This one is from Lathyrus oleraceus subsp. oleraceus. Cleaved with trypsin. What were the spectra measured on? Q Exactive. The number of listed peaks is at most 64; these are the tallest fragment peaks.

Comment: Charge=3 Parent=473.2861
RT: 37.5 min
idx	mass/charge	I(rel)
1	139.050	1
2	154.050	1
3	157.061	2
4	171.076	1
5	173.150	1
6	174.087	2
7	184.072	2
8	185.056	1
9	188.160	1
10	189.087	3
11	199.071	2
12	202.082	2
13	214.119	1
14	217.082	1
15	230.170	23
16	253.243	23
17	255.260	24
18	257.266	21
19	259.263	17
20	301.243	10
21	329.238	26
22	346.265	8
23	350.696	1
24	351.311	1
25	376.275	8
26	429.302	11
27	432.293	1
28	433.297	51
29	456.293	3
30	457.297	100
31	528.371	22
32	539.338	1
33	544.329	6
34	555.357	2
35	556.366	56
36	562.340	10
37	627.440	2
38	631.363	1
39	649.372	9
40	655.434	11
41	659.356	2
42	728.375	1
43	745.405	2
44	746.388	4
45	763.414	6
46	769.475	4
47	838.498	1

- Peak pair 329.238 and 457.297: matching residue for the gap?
  A difference of 128.059 is observed; it matches glutamine (Q), residue mass 128.059.

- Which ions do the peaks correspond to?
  {"int(NS-CO)": 174.087, "int(NS-H2O)": 184.072, "int(SE-CO)": 189.087, "int(SE-H2O)": 199.071, "int(NS)": 202.082, "int(VN)": 214.119, "int(SE)": 217.082, "tag ion": 230.170, "a1": 301.243, "b1": 329.238, "y1": 376.275, "a2": 429.302, "y2": 433.297, "b2": 457.297, "a3": 528.371, "b3-NH3": 539.338, "y3-H2O": 544.329, "b3": 556.366, "y3": 562.340, "a4": 627.440, "y4-H2O": 631.363, "y4": 649.372, "b4": 655.434, "y5-H2O": 745.405, "y5-NH3": 746.388, "y5": 763.414, "b5": 769.475, "b6-H2O": 838.498}

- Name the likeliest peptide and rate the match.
  [TMT6plex]-VQVVNSEGK[TMT6plex] (prob. 0.99)